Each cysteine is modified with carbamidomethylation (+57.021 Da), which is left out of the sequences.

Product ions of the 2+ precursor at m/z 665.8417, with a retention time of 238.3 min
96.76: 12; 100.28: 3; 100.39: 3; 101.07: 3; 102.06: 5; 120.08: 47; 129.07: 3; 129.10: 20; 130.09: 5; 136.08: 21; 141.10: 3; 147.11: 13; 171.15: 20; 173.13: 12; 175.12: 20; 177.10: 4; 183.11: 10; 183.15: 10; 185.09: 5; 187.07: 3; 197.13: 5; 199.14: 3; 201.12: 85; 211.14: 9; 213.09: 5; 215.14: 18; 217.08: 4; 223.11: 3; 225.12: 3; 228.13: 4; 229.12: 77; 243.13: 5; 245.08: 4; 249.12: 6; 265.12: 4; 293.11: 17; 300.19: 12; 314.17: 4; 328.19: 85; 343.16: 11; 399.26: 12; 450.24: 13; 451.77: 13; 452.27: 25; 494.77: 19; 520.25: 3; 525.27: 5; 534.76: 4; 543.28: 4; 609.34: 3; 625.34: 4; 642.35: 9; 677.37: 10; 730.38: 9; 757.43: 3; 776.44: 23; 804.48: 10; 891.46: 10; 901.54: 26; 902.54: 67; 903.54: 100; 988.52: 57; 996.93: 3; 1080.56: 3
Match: DLNPDVNIFQR
Certainty: 0.99
Molecular formula: C58H91N17O19
Monoisotopic mass: 1329.6677 Da
Mass error: +0.9 ppm
Intensity explained: 37%
Cleavages seen: 7 of 10
Protein match: V-type proton ATPase subunit a (TRIADDRAFT_63669, B3RPL7)
Protein positions: 39-49
Neutral mass: 1329.669 Da
Residues whose order the peaks leave open: D1-L2, N7-I8, F9-Q10
Peak assignments:
* 175.12 = y(1) +R
* 450.24 = y(3) +FQ
* 677.37 = y(5) +NI
* 776.44 = y(6) +V
* 891.46 = y(7) +D
* 988.52 = y(8) +P
* 494.77 = y(8) 2+
* 229.12 = b(2) +DL
* 343.16 = b(3) +N
* 201.12 = a(2)
* 101.07 = Q immonium
* 120.08 = F immonium

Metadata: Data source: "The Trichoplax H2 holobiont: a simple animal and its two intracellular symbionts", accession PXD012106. The specimen is from Trichoplax sp. H2. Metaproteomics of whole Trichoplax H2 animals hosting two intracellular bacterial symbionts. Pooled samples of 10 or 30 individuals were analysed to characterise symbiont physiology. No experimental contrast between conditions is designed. The protein sample was treated with trypsin for digestion. Note that the data were acquired on Q Exactive with HCD fragmentation.